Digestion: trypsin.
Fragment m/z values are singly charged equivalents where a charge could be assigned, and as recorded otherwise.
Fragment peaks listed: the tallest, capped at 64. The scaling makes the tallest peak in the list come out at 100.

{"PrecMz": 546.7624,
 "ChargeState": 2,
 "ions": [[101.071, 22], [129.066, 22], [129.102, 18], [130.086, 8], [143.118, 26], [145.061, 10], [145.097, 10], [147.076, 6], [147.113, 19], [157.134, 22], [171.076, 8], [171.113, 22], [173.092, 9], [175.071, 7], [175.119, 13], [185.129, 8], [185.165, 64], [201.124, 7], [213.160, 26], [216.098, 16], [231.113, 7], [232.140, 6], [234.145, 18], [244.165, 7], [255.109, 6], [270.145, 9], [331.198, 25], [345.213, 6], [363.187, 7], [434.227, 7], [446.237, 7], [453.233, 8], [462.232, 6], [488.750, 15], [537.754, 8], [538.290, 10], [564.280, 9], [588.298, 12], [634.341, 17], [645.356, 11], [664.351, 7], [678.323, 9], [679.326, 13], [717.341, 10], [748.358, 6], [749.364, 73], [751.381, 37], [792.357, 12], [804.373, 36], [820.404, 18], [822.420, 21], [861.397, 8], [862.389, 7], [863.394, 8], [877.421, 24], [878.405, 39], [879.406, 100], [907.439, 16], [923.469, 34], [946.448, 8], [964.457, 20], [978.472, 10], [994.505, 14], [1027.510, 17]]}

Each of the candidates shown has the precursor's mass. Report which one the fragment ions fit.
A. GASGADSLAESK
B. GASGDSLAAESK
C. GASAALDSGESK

Option A.

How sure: 99%
Fragment assignments:
101.071	a2
129.066	b2
129.102	y1-H2O
130.086	y1-NH3
147.113	y1
216.098	b3
234.145	y2
255.109	b4-H2O
363.187	y3
434.227	y4
537.754	prec-H2O²⁺
634.341	y6
749.364	y7
820.404	y8
877.421	y9
946.448	y10-H2O
964.457	y10